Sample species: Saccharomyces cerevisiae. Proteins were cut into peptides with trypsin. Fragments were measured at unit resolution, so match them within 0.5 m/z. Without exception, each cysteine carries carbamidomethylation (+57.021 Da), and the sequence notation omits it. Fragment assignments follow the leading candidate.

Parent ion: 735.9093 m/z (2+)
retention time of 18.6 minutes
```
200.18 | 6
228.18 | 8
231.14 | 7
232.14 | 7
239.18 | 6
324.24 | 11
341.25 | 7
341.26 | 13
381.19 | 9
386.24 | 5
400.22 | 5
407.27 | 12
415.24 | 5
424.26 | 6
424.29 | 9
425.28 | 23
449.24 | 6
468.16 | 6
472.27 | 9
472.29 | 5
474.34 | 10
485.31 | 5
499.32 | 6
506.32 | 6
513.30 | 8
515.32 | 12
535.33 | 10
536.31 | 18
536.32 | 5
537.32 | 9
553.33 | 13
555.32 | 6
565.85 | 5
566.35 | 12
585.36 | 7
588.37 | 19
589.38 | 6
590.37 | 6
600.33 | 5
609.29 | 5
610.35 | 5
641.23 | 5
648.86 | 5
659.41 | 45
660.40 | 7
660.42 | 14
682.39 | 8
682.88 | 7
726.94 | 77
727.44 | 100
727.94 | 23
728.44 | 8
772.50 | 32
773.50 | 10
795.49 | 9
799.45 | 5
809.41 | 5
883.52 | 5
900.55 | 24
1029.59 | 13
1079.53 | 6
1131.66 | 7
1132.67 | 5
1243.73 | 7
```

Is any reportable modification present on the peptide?
No, there is none to report.

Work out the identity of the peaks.
474.34 -> y4; 588.37 -> y5; 659.41 -> y6; 772.50 -> y7; 900.55 -> y8; 1029.59 -> y9; 515.32 -> y9++; 565.85 -> y10++; 1243.73 -> y11; 228.18 -> b2; 341.26 -> b3; 324.24 -> b3-NH3; 424.29 -> b4-H2O; 425.28 -> b4-NH3; 553.33 -> b5-H2O; 682.39 -> b6-NH3; 795.49 -> b7-NH3; 200.18 -> a2; 726.94 -> p-H2O++; 589.38 -> y5 iso1; 660.40 -> y6 iso1; 773.50 -> y7 iso1

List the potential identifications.
#1 QVITEQIANDLVK	firm, 99%

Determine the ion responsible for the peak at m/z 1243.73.
The ion y11 gives the peak at m/z 1243.73; it corresponds to the last 11 residues (ITEQIANDLVK), charge 1+.

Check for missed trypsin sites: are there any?
There are none.

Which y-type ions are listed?
y4, y5, y6, y7, y8, y9, y10 and y11.